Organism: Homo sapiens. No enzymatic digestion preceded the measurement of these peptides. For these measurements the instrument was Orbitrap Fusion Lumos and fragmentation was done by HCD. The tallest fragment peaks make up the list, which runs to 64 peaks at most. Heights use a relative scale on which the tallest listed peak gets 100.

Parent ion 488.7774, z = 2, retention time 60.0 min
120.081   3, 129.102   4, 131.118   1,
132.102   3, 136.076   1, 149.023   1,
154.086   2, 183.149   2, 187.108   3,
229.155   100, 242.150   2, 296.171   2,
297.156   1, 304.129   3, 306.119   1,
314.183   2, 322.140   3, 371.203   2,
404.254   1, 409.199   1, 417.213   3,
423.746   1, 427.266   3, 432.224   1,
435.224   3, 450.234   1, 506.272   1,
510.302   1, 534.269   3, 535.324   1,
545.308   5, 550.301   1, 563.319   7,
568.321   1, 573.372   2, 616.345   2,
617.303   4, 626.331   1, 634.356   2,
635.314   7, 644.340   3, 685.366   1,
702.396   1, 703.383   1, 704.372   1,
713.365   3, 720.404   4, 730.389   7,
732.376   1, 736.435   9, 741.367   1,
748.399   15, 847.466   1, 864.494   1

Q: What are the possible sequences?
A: NAKGYTIPL, near certain

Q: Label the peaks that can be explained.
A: 229.155 y2, 748.399 b7, 635.314 b6, 730.389 b7-H2O, 617.303 b6-H2O, 720.404 a7, 534.269 b5, 322.140 internal-GYT, 435.224 internal-GYTI, 132.102 y1, 304.129 internal-GYT-H2O, 296.171 b3-H2O, 314.183 b3, 371.203 b4, 506.272 a5, 136.076 immonium Y, 297.156 b3-NH3, 450.234 internal-KGYT

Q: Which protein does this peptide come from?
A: SNW domain-containing protein 1 (SNW1, Q13573), residues 256 to 264.

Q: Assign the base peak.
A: The m/z 229.155 peak is y2, meaning the last 2 residues (PL), charge 1+.